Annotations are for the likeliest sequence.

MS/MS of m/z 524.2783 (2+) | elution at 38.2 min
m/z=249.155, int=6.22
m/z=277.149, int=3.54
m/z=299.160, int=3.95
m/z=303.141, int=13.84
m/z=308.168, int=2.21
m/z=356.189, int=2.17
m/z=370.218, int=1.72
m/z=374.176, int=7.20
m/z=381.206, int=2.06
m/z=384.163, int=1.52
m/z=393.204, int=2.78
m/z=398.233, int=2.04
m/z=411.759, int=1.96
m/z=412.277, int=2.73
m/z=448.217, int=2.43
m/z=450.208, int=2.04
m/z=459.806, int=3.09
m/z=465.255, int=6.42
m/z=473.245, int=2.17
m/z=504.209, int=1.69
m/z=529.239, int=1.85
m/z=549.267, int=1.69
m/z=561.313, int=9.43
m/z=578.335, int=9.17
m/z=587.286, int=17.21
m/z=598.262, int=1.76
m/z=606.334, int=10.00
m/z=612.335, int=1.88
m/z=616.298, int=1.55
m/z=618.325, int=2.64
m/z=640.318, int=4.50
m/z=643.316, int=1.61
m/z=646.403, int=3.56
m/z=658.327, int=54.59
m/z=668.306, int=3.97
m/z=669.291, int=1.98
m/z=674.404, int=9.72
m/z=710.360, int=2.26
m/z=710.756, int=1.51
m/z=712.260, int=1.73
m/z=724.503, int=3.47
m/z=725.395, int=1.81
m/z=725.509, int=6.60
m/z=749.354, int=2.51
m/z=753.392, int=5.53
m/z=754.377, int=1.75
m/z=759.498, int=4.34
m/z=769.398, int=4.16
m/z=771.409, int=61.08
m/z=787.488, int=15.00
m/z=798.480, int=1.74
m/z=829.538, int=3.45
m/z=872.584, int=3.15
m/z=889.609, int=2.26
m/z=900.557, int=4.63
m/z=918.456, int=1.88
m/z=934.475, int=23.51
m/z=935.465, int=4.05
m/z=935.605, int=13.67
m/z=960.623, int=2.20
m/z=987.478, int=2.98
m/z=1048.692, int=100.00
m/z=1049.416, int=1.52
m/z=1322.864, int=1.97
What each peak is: 303.14 y(2) +HF; 374.18 y(3) +A; 473.25 y(4) +V; 587.29 y(5) +N; 658.33 y(6) +A; 771.41 y(7) +I; 934.48 y(8) +Y; 277.15 b(2) +LY; 754.38 y(7)-NH3; 249.16 a(2); 308.17 internal-VAH; 356.19 internal-ANVA; 398.23 internal-IANV; 935.47 y(8) iso1
Potential peptides:
1. LYIANVAHF (prob. 99%)
Protein match: Glucose-6-phosphate exchanger SLC37A2 (SLC37A2, Q8TED4); Protein positions: 320-328; Taxon: Homo sapiens; Measured neutral mass: 1046.542 Da

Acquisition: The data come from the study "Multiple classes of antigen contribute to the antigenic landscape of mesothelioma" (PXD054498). In terms of species, the sample is from Homo sapiens. The sample: material: pleural effusion cells; clinical group: epithelioid malignant pleural mesothelioma; extract: HLA class I peptides (W6/32 immunoprecipitation). No protease was used to prepare these peptides. The experiment used Bruker Daltonics timsTOF series as its mass spectrometer.